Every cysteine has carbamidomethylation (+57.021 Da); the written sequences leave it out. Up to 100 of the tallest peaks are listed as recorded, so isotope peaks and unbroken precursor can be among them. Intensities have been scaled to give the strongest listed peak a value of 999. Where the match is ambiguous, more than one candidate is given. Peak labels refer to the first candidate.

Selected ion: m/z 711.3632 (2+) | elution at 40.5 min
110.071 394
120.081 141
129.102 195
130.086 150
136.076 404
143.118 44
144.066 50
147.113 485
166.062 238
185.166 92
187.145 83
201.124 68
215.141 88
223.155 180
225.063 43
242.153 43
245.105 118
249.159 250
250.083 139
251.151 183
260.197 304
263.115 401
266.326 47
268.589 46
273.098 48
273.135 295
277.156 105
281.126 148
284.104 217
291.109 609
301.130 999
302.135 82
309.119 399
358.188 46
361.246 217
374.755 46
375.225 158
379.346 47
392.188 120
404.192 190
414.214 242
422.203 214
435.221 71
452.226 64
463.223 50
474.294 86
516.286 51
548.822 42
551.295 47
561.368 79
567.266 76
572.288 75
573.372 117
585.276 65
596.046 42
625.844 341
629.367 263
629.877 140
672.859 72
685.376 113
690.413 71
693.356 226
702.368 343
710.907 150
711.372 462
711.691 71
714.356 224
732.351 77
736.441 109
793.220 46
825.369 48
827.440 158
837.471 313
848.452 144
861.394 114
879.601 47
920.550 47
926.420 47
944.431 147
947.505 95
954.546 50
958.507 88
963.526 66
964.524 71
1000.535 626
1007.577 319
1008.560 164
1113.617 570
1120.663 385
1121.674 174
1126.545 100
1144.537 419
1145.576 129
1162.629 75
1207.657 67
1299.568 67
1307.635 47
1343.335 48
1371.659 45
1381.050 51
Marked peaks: y1 at 147.11, y2 at 260.20, y3 at 361.25, y7 at 837.47, y8 at 1000.54, y9 at 1113.62, y10^2+ at 625.84, b2 at 309.12, b3 at 422.20, y1-H2O at 129.10, y1-NH3 at 130.09, b2-H2O at 291.11, b3-H2O at 404.19, b9-H2O at 1144.54, a1 at 144.07, a2 at 281.13, parent-H2O^2+ at 702.37, parent^2+ at 711.37, internal TI-CO at 187.15, internal TV at 201.12, internal TI at 215.14, internal HL-CO at 223.16, internal LY-CO at 249.16, internal HL at 251.15, internal LY at 277.16, internal HLY at 414.21, immonium H at 110.07, immonium F at 120.08, immonium Y at 136.08
Candidate sequences:
1) (+42.01)-EHLYFETVTIK | 90%
Monoisotopic mass: 1420.7238 Da | Mass error: -8.4 ppm | Matched intensity: 49% | Observed mass: 1420.712 Da | Stretches of unproven order: F5-V8

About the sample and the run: Taxonomy: Homo sapiens. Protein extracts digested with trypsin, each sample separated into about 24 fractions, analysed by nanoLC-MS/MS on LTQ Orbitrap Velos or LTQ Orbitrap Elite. The digesting enzyme was trypsin. Method used for fragmentation: HCD.